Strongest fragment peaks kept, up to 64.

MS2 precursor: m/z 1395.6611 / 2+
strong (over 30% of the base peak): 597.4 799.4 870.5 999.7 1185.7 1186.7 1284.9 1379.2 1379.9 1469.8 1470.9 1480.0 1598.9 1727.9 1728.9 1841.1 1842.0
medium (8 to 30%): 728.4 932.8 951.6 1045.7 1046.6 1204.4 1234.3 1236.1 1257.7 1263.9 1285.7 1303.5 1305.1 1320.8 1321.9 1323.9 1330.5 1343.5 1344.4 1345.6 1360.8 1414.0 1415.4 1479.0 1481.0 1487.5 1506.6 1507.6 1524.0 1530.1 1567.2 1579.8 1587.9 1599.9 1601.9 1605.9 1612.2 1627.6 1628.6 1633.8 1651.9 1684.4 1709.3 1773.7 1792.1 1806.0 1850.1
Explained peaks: y5 597.4, y6 728.4, y7 799.4, y8 870.5, y9 999.7, b10-H2O 1045.7, b10-H2O isotope 1046.6, y10 1185.7, y10 isotope 1186.7, y23++ 1263.9, y11 1284.9, y11 isotope 1285.7, b13-H2O 1360.8, y13 1469.8, y13 isotope 1470.9, b15-H2O 1587.9, y14 1598.9, y14 isotope 1599.9, b15 1605.9, y15 1727.9, y15 isotope 1728.9, y16 1841.1, y16 isotope 1842.0
Best match: TYTLLGDGEIEEGQVWEAAMFAGFR (0.99)
Modified residues: none | Elemental formula: C126H184N30O40S | Protein's organism: Butyrivibrio fibrisolvens | Precursor neutral mass: 2789.308 Da | Order taken from the database: T1-Y2, T3-E9, G13-Q14, F21-R25

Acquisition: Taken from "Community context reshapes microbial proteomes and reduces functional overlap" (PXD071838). Protein cleavage by trypsin. The experiment used CID for fragmentation. Fragment masses are of low resolution, good to about 0.5 m/z.